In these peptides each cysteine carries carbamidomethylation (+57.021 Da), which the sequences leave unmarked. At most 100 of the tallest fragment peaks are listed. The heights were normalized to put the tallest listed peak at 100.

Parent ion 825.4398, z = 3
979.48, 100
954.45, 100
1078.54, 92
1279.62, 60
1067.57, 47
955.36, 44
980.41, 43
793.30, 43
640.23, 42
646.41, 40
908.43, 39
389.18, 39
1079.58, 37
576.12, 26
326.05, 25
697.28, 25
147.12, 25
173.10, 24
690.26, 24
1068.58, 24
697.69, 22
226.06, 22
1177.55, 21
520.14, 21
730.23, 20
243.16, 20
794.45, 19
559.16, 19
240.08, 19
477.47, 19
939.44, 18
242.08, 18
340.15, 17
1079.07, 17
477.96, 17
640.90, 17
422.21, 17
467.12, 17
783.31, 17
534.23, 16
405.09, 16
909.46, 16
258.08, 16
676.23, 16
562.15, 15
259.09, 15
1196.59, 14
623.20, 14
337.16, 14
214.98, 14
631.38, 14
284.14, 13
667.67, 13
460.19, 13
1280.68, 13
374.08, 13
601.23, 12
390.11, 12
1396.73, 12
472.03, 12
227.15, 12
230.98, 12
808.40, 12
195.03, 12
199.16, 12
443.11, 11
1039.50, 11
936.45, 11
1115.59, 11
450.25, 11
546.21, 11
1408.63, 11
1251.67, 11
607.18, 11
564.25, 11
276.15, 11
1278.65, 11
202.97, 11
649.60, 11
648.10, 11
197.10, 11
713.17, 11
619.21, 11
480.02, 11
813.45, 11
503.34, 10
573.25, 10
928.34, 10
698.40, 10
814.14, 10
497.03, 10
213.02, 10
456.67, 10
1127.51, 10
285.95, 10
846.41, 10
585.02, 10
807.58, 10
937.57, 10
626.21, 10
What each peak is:
y9 979.48
b8 954.45
y10 1078.54
b11-H2O 1279.62
b9 1067.57
b8 isotope 955.36
y9 isotope 980.41
y7 793.30
y12^2+ or b11-H2O^2+ 640.23
y6 646.41
y8 908.43
y3 389.18
b6 697.28
y1 147.12
b9 isotope 1068.58
b2 226.06
y11 1177.55
y7 isotope 794.45
y5 559.16
b9^2+ 534.23
y8 isotope 909.46
y2-H2O 258.08
b10 1196.59
b3-NH3 337.16
b11-H2O isotope 1280.68
y3 isotope 390.11
b12 1396.73
b7-H2O 808.40
a9 1039.50
b8-H2O 936.45
b4-NH3 450.25
y2 276.15
y12 1278.65
b11^2+ 649.60
Sequence: KPQITEEQLETVVADFSGLLEK
Assignment confidence: 0.99
Formula: C110H180N26O38
Precursor error: +1.0 ppm
Intensity explained: 52%
Bonds covered: 15 of 21
Cleavage: one end was not made by the enzyme
Order not shown by the fragments: K1-P2, Q3-E6, E7-Q8, G18-L19

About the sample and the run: Proteolytic enzyme: trypsin. The fragments were produced by HCD. Fragment tolerance: 0.5 m/z.